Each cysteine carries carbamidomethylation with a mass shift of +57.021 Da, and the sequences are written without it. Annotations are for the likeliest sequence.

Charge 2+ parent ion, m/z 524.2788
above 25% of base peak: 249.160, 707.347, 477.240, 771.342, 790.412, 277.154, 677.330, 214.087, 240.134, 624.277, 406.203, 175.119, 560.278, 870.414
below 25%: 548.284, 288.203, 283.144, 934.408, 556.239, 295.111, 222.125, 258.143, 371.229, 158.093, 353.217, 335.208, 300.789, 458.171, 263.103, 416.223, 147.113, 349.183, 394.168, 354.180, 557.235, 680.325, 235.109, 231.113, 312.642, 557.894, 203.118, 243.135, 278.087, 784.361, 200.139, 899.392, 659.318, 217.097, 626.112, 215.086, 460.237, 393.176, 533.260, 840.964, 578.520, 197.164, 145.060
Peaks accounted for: {"175.119": "y1 +R", "288.203": "y2 +I", "548.284": "y4 +ME", "677.330": "y5 +E", "790.412": "y6 +L", "460.237": "y7 2+ +E", "258.143": "b2 +KE", "371.229": "b3 +L", "158.093": "y1-NH3", "659.318": "y5-H2O", "240.134": "b2-H2O", "353.217": "b3-H2O"}
Proposed peptides:
* KELEMEIR 99%
PTMs: none
Elemental formula: C44H78N12O15S
Monoisotopic mass: 1046.5430 Da
Intensity explained: 24%
Bond coverage: 6 of 7
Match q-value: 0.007
Probably mixed in: IYFM(+15.99)AGSSR (2+), giving b2 277.154, y3 349.183, y4 406.203, y5 477.240, y6 624.277, y7 771.342, y8 934.408

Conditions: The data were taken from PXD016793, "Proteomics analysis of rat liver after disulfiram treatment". Organism: Rattus norvegicus. Experimental condition: strain: Sprague-Dawley; material: liver; treatment: disulfiram; dose: 100 mg/kg body weight; medium: standard diet; time: 12 weeks. Proteins were proteolysed with trypsin. Measured on Q Exactive (HCD).